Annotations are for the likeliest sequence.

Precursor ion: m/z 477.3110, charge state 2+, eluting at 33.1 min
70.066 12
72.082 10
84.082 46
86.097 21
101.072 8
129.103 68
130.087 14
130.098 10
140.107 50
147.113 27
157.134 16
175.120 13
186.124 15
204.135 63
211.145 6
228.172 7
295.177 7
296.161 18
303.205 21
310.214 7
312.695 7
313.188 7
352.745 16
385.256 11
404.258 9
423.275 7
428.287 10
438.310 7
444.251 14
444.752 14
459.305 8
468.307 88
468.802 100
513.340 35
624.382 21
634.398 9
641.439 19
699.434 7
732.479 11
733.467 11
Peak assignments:
- y1+, 147.113
- y2+, 204.135
- y3+, 303.205
- y5+, 513.340
- y6+, 641.439
- b2+, 313.188
- b7++, 404.258
- y1-H2O+, 129.103
- y1-NH3+, 130.087
- y2-H2O+, 186.124
- b2-H2O+, 295.177
- b2-NH3+, 296.161
- b3-H2O+, 423.275
- b5-NH3+, 634.398
- b6-H2O+, 732.479
- b6-NH3+, 733.467
- a1+, 101.072
- parent-H2O++, 468.307
- parent-NH3++, 468.802
- int(PL), 211.145
- int(PLV), 310.214
- int(KPLV), 438.310
- imm. P, 70.066
- imm. V, 72.082
- imm. K-NH3, 84.082
- imm. L/I, 86.097
Rank 1: QK[Propionyl]KPLVGK (prob. 90%)
Bond coverage: 5 of 7
Organism: Homo sapiens
Residues the ladder does not order: Q1-K2, P4-L5

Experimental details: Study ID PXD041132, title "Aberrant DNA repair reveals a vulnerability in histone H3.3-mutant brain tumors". The sample was obtained from Homo sapiens. Sample details: strain: U2OS; material: cells (histone gel bands from total extract). Digestion: trypsin. Spectra from Q Exactive HF, fragmentation method HCD.